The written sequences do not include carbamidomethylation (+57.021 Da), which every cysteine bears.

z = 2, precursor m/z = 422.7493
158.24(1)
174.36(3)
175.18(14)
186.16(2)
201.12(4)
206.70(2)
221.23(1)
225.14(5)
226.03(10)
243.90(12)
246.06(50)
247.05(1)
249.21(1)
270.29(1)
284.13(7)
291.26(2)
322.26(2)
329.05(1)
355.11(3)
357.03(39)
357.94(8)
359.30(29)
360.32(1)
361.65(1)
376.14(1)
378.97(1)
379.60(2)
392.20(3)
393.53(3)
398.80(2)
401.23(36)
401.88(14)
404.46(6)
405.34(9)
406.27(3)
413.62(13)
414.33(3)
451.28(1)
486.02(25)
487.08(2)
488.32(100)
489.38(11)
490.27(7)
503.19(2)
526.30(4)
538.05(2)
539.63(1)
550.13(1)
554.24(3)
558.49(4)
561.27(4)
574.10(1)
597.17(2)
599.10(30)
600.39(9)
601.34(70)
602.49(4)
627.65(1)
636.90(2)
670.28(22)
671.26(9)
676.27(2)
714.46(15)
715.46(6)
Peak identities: 175.18 y_1; 246.06 y_2; 359.30 y_3; 488.32 y_4; 601.34 y_5; 714.46 y_6; 243.90 b_2; 357.03 b_3; 486.02 b_4; 599.10 b_5; 670.28 b_6; 226.03 b_2-H2O; 413.62 p-H2O 2+; 357.94 b_3 13C; 360.32 y_3 13C; 487.08 b_4 13C; 489.38 y_4 13C; 602.49 y_5 13C; 671.26 b_6 13C; 715.46 y_6 13C
Peptide call: [+43.0058]-SLLELAR (prob. 90%)
Calculated monoisotopic mass: 843.4814 Da; Precursor error: +3.1 ppm; Matched intensity: 73%; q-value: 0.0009; Protein match: Nuclear autoantigenic sperm protein (Nasp, Q99MD9); Taxon: Mus musculus; Precursor neutral mass: 843.484 Da; Order taken from the database: none

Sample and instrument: The sample is from Mus musculus. Conditions of this sample: run type: fraction series; material: testis; extract: phosphopeptides, SCX-IMAC enrichment; fraction: 3. The proteins underwent trypsin digestion. Acquired on LTQ Orbitrap with CID. Fragments were measured at unit resolution, so match them within 0.5 m/z.